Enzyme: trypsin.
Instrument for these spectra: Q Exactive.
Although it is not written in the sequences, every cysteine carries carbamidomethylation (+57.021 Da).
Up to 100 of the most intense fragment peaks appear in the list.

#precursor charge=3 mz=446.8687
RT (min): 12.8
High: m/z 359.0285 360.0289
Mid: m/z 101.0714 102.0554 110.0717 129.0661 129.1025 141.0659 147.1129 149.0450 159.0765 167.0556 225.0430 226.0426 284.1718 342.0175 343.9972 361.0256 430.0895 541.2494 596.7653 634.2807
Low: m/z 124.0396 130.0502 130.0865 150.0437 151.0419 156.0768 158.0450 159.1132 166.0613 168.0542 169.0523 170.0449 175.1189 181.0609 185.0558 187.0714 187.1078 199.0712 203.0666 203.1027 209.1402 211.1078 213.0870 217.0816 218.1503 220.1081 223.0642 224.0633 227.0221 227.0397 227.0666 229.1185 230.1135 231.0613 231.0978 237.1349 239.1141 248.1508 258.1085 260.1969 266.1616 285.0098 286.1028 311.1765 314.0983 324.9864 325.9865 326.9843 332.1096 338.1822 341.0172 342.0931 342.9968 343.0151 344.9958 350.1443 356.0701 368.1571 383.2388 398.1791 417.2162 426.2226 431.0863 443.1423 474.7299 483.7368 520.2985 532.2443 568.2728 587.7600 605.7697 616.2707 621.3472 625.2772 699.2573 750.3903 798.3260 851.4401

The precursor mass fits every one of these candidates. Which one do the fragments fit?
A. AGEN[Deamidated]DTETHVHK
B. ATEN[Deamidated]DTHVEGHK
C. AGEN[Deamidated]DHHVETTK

A: AGEN[Deamidated]DTETHVHK. Matching b and y ions: 15 for A, 3 for B and 9 for C.

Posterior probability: 99%
What each peak is: 147.1129 (y(1)); 284.1718 (y(2)); 383.2388 (y(3)); 520.2985 (y(4)); 621.3472 (y(5)); 311.1765 (y(5)^2); 750.3903 (y(6)); 851.4401 (y(7)); 426.2226 (y(7)^2); 483.7368 (y(8)^2); 541.2494 (y(9)^2); 605.7697 (y(10)^2); 634.2807 (y(11)^2); 129.0661 (b(2)); 258.1085 (b(3)); 129.1025 (y(1)-H2O); 130.0865 (y(1)-NH3); 266.1616 (y(2)-H2O); 417.2162 (y(7)-H2O^2); 474.7299 (y(8)-H2O^2); 532.2443 (y(9)-H2O^2); 596.7653 (y(10)-H2O^2); 625.2772 (y(11)-H2O^2); 101.0714 (a(2)); 230.1135 (a(3)); 314.0983 (internal-N[Deamidated]DT-H2O); 332.1096 (internal-N[Deamidated]DT); 338.1822 (internal-THV); 350.1443 (internal-ETH-H2O); 368.1571 (internal-ETH); 102.0554 (imm. E); 110.0717 (imm. H)